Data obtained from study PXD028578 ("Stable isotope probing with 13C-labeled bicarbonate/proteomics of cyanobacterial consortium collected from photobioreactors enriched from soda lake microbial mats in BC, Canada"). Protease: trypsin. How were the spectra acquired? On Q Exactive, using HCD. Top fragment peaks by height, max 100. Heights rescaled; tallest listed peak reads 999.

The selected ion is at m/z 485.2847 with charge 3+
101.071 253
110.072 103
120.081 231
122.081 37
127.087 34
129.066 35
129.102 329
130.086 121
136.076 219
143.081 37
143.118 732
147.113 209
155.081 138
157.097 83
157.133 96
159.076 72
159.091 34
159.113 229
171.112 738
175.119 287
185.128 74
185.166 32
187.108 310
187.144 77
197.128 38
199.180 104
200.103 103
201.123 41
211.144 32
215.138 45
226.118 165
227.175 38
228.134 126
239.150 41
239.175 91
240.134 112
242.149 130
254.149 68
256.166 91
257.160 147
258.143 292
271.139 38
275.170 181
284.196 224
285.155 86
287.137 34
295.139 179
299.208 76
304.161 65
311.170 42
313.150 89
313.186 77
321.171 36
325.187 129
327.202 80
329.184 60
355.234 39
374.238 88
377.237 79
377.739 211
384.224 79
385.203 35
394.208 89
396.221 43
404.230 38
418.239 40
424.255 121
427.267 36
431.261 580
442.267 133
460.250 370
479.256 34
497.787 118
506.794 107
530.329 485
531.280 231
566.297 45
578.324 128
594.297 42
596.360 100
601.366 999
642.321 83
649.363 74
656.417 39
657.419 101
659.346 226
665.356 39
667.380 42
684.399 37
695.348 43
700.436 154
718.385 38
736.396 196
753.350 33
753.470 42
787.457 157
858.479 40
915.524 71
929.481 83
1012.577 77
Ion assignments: 147.113 y1, 275.170 y2, 374.238 y3, 431.261 y4, 530.329 y5, 601.366 y6, 700.436 y7, 787.457 y8, 915.524 y10, 1012.577 y11, 506.794 y11++, 171.112 b2, 284.196 b3, 442.267 b5, 667.380 b8, 129.102 y1-H2O, 130.086 y1-NH3, 257.160 y2-H2O, 258.143 y2-NH3, 497.787 y11-H2O++, 424.255 b5-H2O, 578.324 b7-H2O, 649.363 b8-H2O, 736.396 b9-H2O, 143.118 a2, 127.087 PG-CO internal, 129.066 GA internal, 155.081 PG internal, 157.097 VG internal, 157.133 AL-CO internal, 159.076 GT internal, 159.113 SV-CO internal, 185.128 AL internal, 187.108 SV internal, 226.118 PGA internal, 228.134 VQ internal, 242.149 ALG internal, 256.166 VGV internal, 285.155 GVQ internal, 313.150 GTPG internal, 327.202 VAVG internal, 329.184 ASVA internal, 384.224 VGVQ internal, 101.071 immonium Q
Candidate: VALGTPGASVAVGVQK
Reliability: secure
Calculated monoisotopic mass: 1452.8300 Da; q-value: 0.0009; Residues whose order the peaks leave open: V1-A2, G4-T5, G7-A8